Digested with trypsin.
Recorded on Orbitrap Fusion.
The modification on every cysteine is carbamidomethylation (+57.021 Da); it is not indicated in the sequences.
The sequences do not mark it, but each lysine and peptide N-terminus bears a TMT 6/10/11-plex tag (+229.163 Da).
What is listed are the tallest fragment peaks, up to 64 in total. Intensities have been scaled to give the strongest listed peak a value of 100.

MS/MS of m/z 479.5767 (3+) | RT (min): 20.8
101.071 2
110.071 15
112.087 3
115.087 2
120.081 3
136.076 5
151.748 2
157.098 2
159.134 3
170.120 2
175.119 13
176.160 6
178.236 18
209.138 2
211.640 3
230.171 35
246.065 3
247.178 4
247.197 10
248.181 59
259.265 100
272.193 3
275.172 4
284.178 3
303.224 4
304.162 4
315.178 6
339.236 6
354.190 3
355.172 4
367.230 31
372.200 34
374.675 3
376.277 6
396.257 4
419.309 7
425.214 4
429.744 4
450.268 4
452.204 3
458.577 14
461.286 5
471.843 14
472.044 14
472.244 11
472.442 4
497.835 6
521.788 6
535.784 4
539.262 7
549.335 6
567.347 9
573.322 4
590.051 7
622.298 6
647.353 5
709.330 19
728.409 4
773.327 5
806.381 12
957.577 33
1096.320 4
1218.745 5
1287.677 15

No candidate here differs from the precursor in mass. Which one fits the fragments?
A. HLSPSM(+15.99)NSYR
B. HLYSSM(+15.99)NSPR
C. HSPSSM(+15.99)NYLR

(A)
Per candidate, the matched b and y ions number 7 for A, 2 for B and 2 for C.

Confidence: 0.99
Ion assignments:
175.12 → y1+
425.21 → y3+
539.26 → y4+
773.33 → y6+
367.23 → b1+
567.35 → b3+
284.18 → b3++
622.30 → y5-CH4SO+
709.33 → y6-CH4SO+
806.38 → y7-CH4SO+
549.34 → b3-H2O+
275.17 → b3-H2O++
339.24 → a1+
110.07 → imm. H
112.09 → imm. R-NH3
136.08 → imm. Y
230.17 → cleaved tag